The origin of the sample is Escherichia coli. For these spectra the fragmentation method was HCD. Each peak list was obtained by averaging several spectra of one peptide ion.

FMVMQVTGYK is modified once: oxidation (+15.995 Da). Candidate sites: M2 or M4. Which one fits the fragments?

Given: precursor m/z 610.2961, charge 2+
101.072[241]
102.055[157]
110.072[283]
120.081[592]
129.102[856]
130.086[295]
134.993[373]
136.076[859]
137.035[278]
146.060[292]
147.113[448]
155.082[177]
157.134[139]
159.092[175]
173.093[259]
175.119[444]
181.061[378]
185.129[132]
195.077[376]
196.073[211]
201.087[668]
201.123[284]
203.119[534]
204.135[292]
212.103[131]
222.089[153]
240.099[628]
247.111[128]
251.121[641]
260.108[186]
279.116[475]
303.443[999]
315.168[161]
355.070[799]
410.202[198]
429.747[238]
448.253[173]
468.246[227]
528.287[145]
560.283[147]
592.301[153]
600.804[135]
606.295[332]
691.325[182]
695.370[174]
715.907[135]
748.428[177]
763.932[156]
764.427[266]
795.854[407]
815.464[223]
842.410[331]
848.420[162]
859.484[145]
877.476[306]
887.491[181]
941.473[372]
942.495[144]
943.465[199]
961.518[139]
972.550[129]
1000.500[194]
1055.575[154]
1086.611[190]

b2+ at 279.116, y7+ at 842.410 and y8+ at 941.473: consistent with M4, not with M2. FMVM(ox)QVTGYK, modified at M4.

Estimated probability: 99%
Ions assigned:
| m/z | ion |
|---|---|
| 147.11 | y1+ |
| 468.25 | y4+ |
| 695.37 | y6+ |
| 842.41 | y7+ |
| 941.47 | y8+ |
| 279.12 | b2+ |
| 129.10 | y1-H2O+ |
| 130.09 | y1-NH3+ |
| 877.48 | y8-CH4SO+ |
| 251.12 | a2+ |
| 101.07 | Q immonium |
| 120.08 | F immonium |
| 136.08 | Y immonium |